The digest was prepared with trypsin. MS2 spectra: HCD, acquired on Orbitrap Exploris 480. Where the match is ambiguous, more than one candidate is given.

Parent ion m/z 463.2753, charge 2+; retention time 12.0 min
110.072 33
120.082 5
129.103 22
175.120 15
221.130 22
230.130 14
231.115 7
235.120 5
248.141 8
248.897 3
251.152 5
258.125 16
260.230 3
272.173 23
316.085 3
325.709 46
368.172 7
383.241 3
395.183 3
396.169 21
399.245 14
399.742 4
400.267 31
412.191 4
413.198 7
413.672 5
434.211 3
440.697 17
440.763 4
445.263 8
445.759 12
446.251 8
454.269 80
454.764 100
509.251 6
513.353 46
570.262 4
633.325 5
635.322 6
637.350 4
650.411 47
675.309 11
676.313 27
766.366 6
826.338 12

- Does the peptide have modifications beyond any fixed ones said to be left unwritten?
  No, none.

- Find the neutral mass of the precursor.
  Using (m/z − 1.00728) × 2, the mass is 924.536 Da.

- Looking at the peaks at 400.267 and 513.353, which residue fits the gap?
  They sit 113.086 apart, and that matches leucine or isoleucine (L/I) (residue mass 113.084).

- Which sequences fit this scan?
  QFHLKPR
Match probability: 0.99
Could also be: none

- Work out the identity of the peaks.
  imm H 110.072, imm F 120.082, y1 175.120, a2 248.141, int. HL 251.152, b2-H2O 258.125, y2 272.173, y5^2 325.709, y3-NH3 383.241, b3-H2O 395.183, b3-NH3 396.169, y6^2 399.245, y3 400.267, b3 413.198, prec-H2O^2 454.269, prec-NH3^2 454.764, b4-NH3 509.251, y4 513.353, b5-NH3 637.350, y5 650.411

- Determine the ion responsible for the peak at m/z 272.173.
  You are looking at y2 at m/z 272.173, which corresponds to the last 2 residues (PR), charge 1+.